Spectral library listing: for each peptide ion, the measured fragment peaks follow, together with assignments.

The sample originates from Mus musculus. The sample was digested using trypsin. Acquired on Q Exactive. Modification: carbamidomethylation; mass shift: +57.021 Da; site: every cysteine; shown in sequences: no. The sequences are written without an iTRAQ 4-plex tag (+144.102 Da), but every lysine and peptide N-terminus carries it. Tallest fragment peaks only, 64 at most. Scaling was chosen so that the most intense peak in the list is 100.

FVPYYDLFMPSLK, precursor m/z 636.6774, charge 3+
104.053;8 [imm M], 110.071;6, 120.081;79 [imm F]
136.076;44 [imm Y], 145.108;14 [intact tag], 159.092;6
167.081;4 [int. PS-H2O], 175.119;11, 185.092;8 [int. PS]
201.123;5 [int. SL], 203.118;5, 228.182;6
233.128;5 [int. PY-CO], 235.119;11, 256.144;4
261.123;6 [int. PY], 279.097;10 [int. YD], 291.215;80 [y1]
292.178;17 [b1], 294.695;18 [y4^2], 377.213;5
391.246;45 [b2], 402.247;7, 404.299;29 [y2]
420.257;10, 473.321;5 [y3-H2O], 487.265;7
490.297;6 [y7^2], 491.331;38 [y3], 501.315;7
506.273;17, 507.289;17, 521.305;19
539.213;27 [int. PYYD], 570.374;6 [y4-H2O], 571.320;4
588.315;4, 588.384;100 [y4], 603.382;7
605.342;25, 618.319;6, 619.331;6
623.367;6 [a4], 624.304;4, 630.321;5
651.363;33 [b4], 652.298;6 [int. PYYDL], 693.370;7
719.424;14 [y5], 732.425;13, 736.383;16
790.423;12, 802.443;7, 814.429;7 [b5]
832.380;7, 845.517;9, 860.502;6
866.494;5 [y6], 872.422;4, 915.418;6
929.453;65 [b6], 933.427;7, 1042.537;13 [b7]
1046.511;4
Confidence: 99%

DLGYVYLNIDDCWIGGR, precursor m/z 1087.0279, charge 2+
110.071;3, 112.087;4 [imm R-NH3], 136.076;14 [imm Y]
138.055;3, 145.109;9 [intact tag], 158.092;7 [y1-NH3]
159.091;11 [imm W], 175.119;18 [y1], 188.150;25
200.139;5 [int. LN-CO], 228.134;8 [int. LN], 232.140;4 [y2]
235.144;3 [int. YV-CO], 249.159;4 [int. YL-CO], 259.092;4
260.136;64 [b1], 263.138;4 [int. YV], 272.135;5 [y3-NH3]
276.065;7 [int. DC], 277.154;4 [int. YL], 289.162;16 [y3]
291.214;10, 319.122;8 [int. CW-CO], 345.225;12 [a2]
347.117;10 [int. CW], 371.133;5, 373.220;21 [b2]
385.218;6 [y4-NH3], 391.090;8 [int. DDC], 391.198;7 [int. YLN]
402.246;12 [y4], 412.232;5 [b3-H2O], 430.145;7
430.241;100 [b3], 458.186;3 [int. NIDD], 462.143;6 [int. DCW]
486.163;4, 543.230;5, 556.358;6
565.310;96 [a4], 577.171;4 [int. DDCW], 588.326;9 [y5]
592.314;3, 593.305;94 [b4], 614.265;5
657.347;4, 664.382;9 [a5], 692.374;37 [b5]
703.426;5, 731.330;5 [y6-NH3], 748.355;63 [y6]
786.463;5, 804.473;4, 846.357;3 [y7-NH3]
855.433;10 [b6], 863.382;39 [y7], 935.359;6
978.409;10 [y8], 1091.494;6 [y9], 1188.510;6 [y10-NH3]
1205.535;16 [y10], 1318.619;13 [y11], 1481.682;15 [y12]
1580.746;6 [y13]
Confidence: 99%

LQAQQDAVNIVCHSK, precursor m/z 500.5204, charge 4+
101.071;22 [imm Q], 110.071;36 [imm H], 120.081;15
129.066;17, 136.076;22, 143.118;12
145.109;43 [intact tag], 159.077;9 [int. DA-CO], 159.092;36
163.118;15, 175.119;29, 183.113;9
187.071;11 [int. DA], 200.103;8 [int. QA], 200.140;55 [int. NI-CO]
214.119;30 [int. VN], 227.066;10, 228.134;27 [int. NI]
228.182;10, 230.198;11 [a1], 240.098;12
244.093;16 [int. QD], 258.157;18 [y3^2], 258.193;24 [b1]
274.152;12, 285.155;14 [int. AVN], 286.140;10 [int. DAV]
291.215;100 [y1], 298.097;12 [int. CH], 327.203;19 [int. VNI]
329.167;8 [y4-H2O^2], 338.098;10, 338.171;29 [y4^2]
360.237;9 [y2-H2O], 378.247;98 [y2], 386.252;71 [b2]
387.232;18, 387.706;24 [y5^2], 388.196;9
392.700;11, 402.246;18, 418.206;20
429.294;11 [a3], 440.263;20 [b3-NH3], 444.249;13 [y6^2]
457.289;87 [b3], 474.316;51, 497.296;11 [y3-H2O]
515.306;62 [y3], 519.253;17, 550.805;9 [y8^2]
557.355;9 [a4], 585.348;51 [b4], 632.340;11
675.337;84 [y4], 743.390;13, 756.400;9 [y5-H2O]
774.406;66 [y5], 784.379;10, 811.408;15 [b13^2]
828.434;16 [b6], 855.427;14, 887.491;12 [y6]
1001.533;15 [y7]
Confidence: 99%

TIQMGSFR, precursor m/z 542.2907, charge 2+
101.071;2 [imm Q], 110.071;9, 112.087;2 [imm R-NH3]
120.081;13 [imm F], 136.076;4, 145.108;18 [intact tag]
145.114;3, 158.092;8 [y1-NH3], 159.092;7
163.118;5, 175.119;27 [y1], 190.097;3
207.113;3, 218.161;18 [a1], 228.146;3
242.150;4 [int. IQ], 244.177;3, 246.157;23 [b1]
291.215;21, 305.161;9 [y2-NH3], 322.189;3 [y2]
323.177;3, 331.246;3 [a2], 343.197;4
359.241;8 [b2], 362.252;16, 376.268;2
392.192;3 [y3-NH3], 404.300;3, 409.218;3 [y3]
443.273;4, 448.267;4, 449.214;4 [y4-NH3]
459.304;4 [a3], 465.294;3, 466.241;13 [y4]
487.300;18 [b3], 520.276;3, 531.265;3
533.287;4 [parent-H2O^2], 533.779;3 [parent-NH3^2], 548.332;5
576.326;4, 580.250;5 [y5-NH3], 597.281;19 [y5]
618.341;4 [b4], 644.348;3, 645.349;3
675.361;4 [b5], 707.329;5 [y6-H2O], 708.313;10 [y6-NH3]
725.340;27 [y6], 741.365;2, 744.383;5 [b6-H2O]
762.392;3 [b6], 825.427;5, 838.424;40 [y7]
851.545;3, 895.443;8, 921.464;6
922.450;6, 938.495;3, 938.577;9
939.472;100
Confidence: 99%